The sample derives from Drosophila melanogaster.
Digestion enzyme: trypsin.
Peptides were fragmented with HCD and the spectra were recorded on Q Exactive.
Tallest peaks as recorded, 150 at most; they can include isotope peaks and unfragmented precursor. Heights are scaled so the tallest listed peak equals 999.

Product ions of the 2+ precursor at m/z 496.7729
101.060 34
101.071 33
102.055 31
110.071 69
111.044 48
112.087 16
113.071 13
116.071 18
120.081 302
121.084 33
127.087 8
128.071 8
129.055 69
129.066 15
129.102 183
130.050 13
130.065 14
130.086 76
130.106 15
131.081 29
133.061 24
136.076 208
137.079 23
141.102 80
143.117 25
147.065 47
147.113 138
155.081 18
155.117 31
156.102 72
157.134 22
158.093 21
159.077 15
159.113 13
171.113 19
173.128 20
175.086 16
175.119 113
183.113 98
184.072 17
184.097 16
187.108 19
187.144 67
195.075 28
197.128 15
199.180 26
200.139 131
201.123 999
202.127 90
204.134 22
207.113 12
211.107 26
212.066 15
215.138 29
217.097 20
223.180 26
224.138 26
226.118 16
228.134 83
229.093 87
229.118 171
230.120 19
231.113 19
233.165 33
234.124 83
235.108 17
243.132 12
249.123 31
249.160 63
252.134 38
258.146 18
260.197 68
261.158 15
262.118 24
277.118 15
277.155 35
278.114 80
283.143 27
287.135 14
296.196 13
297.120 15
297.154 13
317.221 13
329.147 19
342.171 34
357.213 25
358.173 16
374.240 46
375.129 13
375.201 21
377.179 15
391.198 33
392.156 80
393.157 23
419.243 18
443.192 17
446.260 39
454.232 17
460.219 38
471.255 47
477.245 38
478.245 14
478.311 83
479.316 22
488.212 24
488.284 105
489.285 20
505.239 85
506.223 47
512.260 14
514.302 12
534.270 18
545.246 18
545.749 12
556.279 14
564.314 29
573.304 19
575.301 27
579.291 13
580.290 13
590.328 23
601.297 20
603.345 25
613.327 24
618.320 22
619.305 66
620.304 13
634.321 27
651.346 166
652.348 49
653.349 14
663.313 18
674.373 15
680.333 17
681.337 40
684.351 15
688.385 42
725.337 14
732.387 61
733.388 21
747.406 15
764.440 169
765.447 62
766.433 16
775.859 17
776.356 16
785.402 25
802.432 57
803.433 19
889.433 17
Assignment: EVKDFLNK
Match probability: 0.95
Mods: none
Elemental formula: C45H73N11O14
Calculated monoisotopic mass: 991.5338 Da
Precursor mass error: -2.6 ppm
Explained intensity: 36%
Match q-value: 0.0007
Protein: Large ribosomal subunit protein eL38 (RpL38, Q9W5N2)
Protein positions: 7-14
Organism: Drosophila melanogaster
Residues the ladder does not order: E1-V2, D4-F5
Explained peaks: a2 201.123, imm. F 120.081, y1-H2O 129.102, b2 229.118, y1 147.113, a2 iso1 202.127, y1-NH3 130.086, b5 619.305, b6 732.387, y3 374.240, int(KDF) 391.198, imm. F iso1 121.084, a1 102.055, b2-H2O 211.107, b3 357.213, y5-H2O 618.320, b6 iso1 733.388, int(FLN) 375.201, b5-H2O 601.297, b2 iso1 230.120, b4-H2O 454.232, y6-NH3 747.406, y2 261.158, b5 iso1 620.304